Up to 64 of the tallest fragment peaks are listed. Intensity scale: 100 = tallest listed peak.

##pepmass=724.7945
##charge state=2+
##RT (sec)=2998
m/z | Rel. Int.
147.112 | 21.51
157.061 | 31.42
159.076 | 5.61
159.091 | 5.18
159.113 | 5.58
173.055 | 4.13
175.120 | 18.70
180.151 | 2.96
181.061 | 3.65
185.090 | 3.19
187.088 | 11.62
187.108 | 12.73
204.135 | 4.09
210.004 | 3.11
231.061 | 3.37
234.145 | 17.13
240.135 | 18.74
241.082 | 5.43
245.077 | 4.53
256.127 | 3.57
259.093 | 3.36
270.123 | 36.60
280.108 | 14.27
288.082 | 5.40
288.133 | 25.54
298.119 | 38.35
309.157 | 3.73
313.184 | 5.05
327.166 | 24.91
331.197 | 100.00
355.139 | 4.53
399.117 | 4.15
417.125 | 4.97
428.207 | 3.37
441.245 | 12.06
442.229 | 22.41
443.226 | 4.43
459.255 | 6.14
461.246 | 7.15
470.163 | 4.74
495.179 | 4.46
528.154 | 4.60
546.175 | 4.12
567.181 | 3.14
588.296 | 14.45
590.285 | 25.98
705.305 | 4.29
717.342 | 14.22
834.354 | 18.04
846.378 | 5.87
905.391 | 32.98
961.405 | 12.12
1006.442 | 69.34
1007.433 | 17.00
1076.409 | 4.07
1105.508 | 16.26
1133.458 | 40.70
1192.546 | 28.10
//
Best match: EWGDDEEEQPSK
Posterior probability: 99%
Modifications: none; Chemical formula: C60H85N15O27; Cleavages seen: 9 of 11; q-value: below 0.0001; Protein: Spliceosome associated factor 3, U4/U6 recycling protein (SART3, Q15020); Position in protein: 632-643; Species: Homo sapiens; Neutral mass: 1447.574 Da; Order taken from the database: E1-W2, G3-D4
Peak identities:
147.112 → y_1
159.091 → immonium W
173.055 → int GD
185.090 → int PS
231.061 → int DD
234.145 → y_2
241.082 → int EE-H2O
245.077 → int DE
259.093 → int EE
288.082 → int GDD
288.133 → a_2
298.119 → b_2-H2O
313.184 → y_3-H2O
331.197 → y_3
355.139 → b_3-H2O
417.125 → int GDDE
441.245 → y_4-H2O
442.229 → y_4-NH3
459.255 → y_4
470.163 → b_4-H2O
588.296 → y_5
717.342 → y_6
846.378 → y_7
961.405 → y_8
1133.458 → y_10

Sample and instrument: The specimen is from Homo sapiens. Tryptic digests of meningeal cells; about 3 µg peptides on an Ultimate 3000 RSLCnano with in-house C18 column and 140 min gradient, coupled to a Q Exactive HF; data-dependent top-16 acquisition, positive mode, HCD. Conditions of this sample: material: primary meningeal cells; extract: tryptic digest, total proteome. Digestion enzyme: trypsin. Spectra were acquired on Q Exactive HF.